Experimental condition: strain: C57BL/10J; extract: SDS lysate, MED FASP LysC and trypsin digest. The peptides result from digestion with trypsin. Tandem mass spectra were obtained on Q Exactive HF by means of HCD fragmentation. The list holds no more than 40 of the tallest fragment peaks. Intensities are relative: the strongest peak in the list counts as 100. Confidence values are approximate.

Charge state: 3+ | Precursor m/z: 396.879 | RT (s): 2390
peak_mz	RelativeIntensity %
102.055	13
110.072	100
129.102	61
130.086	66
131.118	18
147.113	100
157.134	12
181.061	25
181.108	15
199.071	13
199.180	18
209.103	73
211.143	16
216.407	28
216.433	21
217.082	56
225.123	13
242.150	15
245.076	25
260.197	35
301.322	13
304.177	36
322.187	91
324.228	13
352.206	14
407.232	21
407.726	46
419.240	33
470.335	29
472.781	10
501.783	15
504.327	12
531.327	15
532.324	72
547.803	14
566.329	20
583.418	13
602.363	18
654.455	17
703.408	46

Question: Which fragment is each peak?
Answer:
147.113 y1
531.327 y4
602.363 y5
703.408 y6
352.206 y6^2
472.781 y8^2
245.076 b2
129.102 y1-H2O
130.086 y1-NH3
407.232 y7-H2O^2
407.726 y7-NH3^2
217.082 a2
102.055 Imm-E

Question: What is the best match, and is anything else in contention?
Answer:
1) DELQTALRDK (0.99)
Likely also present: HAIPIIK, charge 2, m/z 396.26; its peaks: b2 209.103, y2 260.197, b3 322.187, b4 419.240, y4 470.335, b5 532.324, y5 583.418, y6 654.455